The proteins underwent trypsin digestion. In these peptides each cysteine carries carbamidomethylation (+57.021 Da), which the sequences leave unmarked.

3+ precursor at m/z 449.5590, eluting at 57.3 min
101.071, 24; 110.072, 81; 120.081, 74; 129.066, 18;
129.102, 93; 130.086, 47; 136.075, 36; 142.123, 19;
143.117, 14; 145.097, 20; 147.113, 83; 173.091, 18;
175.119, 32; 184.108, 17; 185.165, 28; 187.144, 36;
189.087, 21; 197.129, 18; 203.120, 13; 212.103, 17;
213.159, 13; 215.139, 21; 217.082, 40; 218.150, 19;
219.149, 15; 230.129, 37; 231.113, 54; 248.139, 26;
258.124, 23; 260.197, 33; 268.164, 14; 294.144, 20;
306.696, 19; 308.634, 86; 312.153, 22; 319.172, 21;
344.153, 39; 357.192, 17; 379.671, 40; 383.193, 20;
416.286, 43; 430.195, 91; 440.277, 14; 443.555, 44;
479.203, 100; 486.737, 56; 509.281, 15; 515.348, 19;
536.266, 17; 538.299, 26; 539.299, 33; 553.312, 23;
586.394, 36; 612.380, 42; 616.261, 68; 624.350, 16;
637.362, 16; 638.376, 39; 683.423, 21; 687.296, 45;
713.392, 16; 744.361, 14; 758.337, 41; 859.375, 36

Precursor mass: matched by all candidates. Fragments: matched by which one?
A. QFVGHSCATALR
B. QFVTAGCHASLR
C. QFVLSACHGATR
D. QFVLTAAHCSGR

Final answer: D, QFVLTAAHCSGR.

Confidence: very strong, 99%
Assignments:
- a1, 101.071
- immonium H, 110.072
- immonium F, 120.081
- internal-TA-CO, 145.097
- internal-TA, 173.091
- y1, 175.119
- internal-VL-CO, 185.165
- internal-LT-CO, 187.144
- internal-LT-H2O, 197.129
- internal-VL, 213.159
- internal-LT, 215.139
- a2, 248.139
- b2-H2O, 258.124
- y5 2+, 308.634
- y3, 319.172
- y6 2+, 344.153
- b3-H2O, 357.192
- y7 2+, 379.671
- y8 2+, 430.195
- precursor-H2O 3+, 443.555
- y4, 479.203
- y9 2+, 486.737
- y10 2+, 536.266
- y5, 616.261
- y6, 687.296
- b7-H2O, 713.392
- y7, 758.337
- y8, 859.375